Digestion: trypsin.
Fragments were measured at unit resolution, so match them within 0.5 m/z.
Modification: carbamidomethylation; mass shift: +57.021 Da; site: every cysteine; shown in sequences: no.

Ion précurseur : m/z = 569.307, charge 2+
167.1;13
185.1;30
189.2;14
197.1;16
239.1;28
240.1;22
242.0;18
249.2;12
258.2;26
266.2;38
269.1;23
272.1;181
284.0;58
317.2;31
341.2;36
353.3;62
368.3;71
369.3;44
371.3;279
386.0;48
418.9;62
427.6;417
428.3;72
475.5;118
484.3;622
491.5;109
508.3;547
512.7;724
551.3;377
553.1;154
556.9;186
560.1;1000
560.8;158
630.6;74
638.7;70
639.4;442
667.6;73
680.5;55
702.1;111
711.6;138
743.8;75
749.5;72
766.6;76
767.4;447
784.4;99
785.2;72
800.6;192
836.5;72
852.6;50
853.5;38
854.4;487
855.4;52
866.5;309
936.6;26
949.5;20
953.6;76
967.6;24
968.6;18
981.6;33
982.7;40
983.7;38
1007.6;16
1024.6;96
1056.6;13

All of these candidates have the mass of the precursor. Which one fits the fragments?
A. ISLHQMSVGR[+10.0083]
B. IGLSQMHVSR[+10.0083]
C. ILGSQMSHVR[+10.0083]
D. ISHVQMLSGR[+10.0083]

Option B.

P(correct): 0.99
Assignments:
  560.1 parent-H2O++
  512.7 y9++
  484.3 y8++
  508.3 y4
  854.4 y7
  767.4 y6
  639.4 y5
  427.6 y7++
  866.5 b8
  371.3 y3 or b4
  272.1 y2
  475.5 y8-H2O++
  1024.6 y9
  953.6 b9
  836.5 y7-H2O
  855.4 y7 iso1
  266.2 b3-H2O
  185.1 y1
  936.6 b9-NH3
  967.6 y8
  949.5 y8-H2O
  968.6 y8 iso1
  167.1 y1-H2O